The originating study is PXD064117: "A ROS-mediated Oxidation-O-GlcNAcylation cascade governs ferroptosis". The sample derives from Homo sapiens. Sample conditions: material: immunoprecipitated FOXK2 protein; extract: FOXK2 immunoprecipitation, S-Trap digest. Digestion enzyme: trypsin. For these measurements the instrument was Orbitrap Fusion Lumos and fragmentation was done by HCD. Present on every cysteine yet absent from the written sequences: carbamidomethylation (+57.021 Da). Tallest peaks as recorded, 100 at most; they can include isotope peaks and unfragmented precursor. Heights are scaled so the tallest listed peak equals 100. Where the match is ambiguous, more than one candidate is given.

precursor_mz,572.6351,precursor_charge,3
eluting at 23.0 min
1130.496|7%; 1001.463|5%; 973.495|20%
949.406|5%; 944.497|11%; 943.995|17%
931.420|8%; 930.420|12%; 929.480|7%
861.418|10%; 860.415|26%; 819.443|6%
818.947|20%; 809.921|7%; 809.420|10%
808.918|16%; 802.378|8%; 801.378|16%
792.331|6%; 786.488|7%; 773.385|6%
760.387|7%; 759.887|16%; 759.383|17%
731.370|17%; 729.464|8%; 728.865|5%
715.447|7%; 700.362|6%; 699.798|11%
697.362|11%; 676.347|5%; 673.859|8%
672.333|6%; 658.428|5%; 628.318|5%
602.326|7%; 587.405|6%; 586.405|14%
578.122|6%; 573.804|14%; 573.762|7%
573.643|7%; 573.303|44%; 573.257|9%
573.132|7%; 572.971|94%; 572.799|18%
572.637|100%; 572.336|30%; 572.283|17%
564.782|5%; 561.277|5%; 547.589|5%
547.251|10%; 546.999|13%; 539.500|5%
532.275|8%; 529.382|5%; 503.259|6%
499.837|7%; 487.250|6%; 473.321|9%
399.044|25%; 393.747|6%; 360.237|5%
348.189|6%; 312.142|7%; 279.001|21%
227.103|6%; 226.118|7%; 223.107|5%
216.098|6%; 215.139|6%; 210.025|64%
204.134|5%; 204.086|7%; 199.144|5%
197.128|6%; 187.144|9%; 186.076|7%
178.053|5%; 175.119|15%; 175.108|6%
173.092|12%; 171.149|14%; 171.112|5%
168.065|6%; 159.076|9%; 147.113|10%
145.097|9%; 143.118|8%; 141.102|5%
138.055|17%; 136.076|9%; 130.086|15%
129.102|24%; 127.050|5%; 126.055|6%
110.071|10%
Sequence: none found
Precursor neutral mass: 1714.883 Da